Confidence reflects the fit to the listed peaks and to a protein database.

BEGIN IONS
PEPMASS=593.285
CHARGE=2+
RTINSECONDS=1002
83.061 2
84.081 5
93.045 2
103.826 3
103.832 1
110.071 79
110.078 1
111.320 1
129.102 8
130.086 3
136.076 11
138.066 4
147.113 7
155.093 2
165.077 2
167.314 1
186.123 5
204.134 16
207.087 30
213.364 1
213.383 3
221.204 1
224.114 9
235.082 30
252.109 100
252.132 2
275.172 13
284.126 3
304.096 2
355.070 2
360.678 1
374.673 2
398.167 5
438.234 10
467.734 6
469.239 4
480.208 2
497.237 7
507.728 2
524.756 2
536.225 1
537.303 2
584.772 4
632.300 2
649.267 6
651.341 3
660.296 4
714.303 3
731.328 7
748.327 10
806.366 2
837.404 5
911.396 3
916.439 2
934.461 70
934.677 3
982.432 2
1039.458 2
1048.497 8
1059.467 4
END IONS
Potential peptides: {"HNPGENVYAGK": "secure"}
Modified residues: none
Elemental formula: C51H76N16O17
Monoisotopic mass: 1184.5574 Da
Matched intensity: 82%
Measured neutral mass: 1184.555 Da
Assignments:
147.113 → y1
204.134 → y2
275.172 → y3
438.234 → y4
537.303 → y5
651.341 → y6
837.404 → y8
934.461 → y9
467.734 → y9^2
1048.497 → y10
524.756 → y10^2
252.109 → b2
649.267 → b6
748.327 → b7
374.673 → b7^2
911.396 → b8
982.432 → b9
1039.458 → b10
129.102 → y1-18
130.086 → y1-17
186.123 → y2-18
916.439 → y9-18
235.082 → b2-17
224.114 → a2
584.772 → p-17^2
284.126 → int PGE
398.167 → int NPGE
497.237 → int PGENV
660.296 → int PGENVY
84.081 → Imm-K-17
110.071 → Imm-H
136.076 → Imm-Y

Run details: Taxonomy: Maribacter sp. MAR_2009_72. Recorded for this sample: strain: MAR_2009_72 (DSM 29384); material: cells; medium: HaHa_100V with 0.3 g/L casamino acids; treatment: galactose; dose: 2 g/L; time: harvest at OD600 0.25. The peptides come from proteins digested with trypsin. Instrument: Q Exactive HF, HCD.